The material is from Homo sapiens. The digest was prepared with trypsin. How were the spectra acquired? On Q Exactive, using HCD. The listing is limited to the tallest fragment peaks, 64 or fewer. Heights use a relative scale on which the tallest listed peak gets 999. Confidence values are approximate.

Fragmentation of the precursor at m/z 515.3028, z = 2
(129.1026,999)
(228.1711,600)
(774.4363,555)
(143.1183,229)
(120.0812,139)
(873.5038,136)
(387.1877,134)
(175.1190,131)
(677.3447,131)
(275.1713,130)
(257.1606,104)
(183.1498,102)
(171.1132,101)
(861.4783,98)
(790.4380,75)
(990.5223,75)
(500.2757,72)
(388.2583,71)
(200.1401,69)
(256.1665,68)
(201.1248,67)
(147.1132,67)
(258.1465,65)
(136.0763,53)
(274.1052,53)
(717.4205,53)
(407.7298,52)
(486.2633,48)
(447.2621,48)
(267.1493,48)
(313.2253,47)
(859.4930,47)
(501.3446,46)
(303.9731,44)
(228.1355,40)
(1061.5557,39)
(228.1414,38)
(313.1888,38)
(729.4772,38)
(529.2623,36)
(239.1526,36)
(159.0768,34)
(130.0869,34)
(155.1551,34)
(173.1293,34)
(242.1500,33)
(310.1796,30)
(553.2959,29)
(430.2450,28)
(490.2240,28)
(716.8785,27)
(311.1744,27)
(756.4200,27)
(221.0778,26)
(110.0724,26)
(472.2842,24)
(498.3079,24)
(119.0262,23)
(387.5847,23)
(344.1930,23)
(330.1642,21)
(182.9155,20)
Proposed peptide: [+57.0215]-VVGSELIQK
Match probability: 0.85
Close rivals: another sequence or form (confidence 0.15)
Molecular formula: C45H80N12O15; Calculated monoisotopic mass: 1028.5866 Da; Matched intensity: 58%; Bonds covered: 7 of 8; Protein match: 26S proteasome regulatory subunit 4 (PSMC1, P62191); Location: 250-258; Order not fixed by the main ion series: S4-E5
Matched peaks:
(129.1026,999) = a1
(228.1711,600) = a2
(774.4363,555) = y7
(143.1183,229) = ?
(120.0812,139) = ?
(873.5038,136) = y8
(387.1877,134) = internal GSEL
(175.1190,131) = ?
(677.3447,131) = ?
(275.1713,130) = y2
(257.1606,104) = y2-H2O
(183.1498,102) = ?
(171.1132,101) = ?
(861.4783,98) = ?
(790.4380,75) = ?
(990.5223,75) = ?
(500.2757,72) = ?
(388.2583,71) = y3
(200.1401,69) = ?
(256.1665,68) = b2
(201.1248,67) = ?
(147.1132,67) = y1
(258.1465,65) = y2-NH3
(136.0763,53) = ?
(274.1052,53) = internal GSE
(717.4205,53) = y6
(407.7298,52) = ?
(486.2633,48) = ?
(447.2621,48) = ?
(267.1493,48) = ?
(313.2253,47) = ?
(859.4930,47) = ?
(501.3446,46) = y4
(303.9731,44) = ?
(228.1355,40) = ?
(1061.5557,39) = ?
(228.1414,38) = ?
(313.1888,38) = b3
(729.4772,38) = ?
(529.2623,36) = b5
(239.1526,36) = ?
(159.0768,34) = ?
(130.0869,34) = y1-NH3
(155.1551,34) = ?
(173.1293,34) = ?
(242.1500,33) = internal IQ
(310.1796,30) = ?
(553.2959,29) = ?
(430.2450,28) = ?
(490.2240,28) = ?
(716.8785,27) = ?
(311.1744,27) = ?
(756.4200,27) = y7-H2O
(221.0778,26) = ?
(110.0724,26) = ?
(472.2842,24) = ?
(498.3079,24) = ?
(119.0262,23) = ?
(387.5847,23) = ?
(344.1930,23) = ?
(330.1642,21) = internal SEL
(182.9155,20) = ?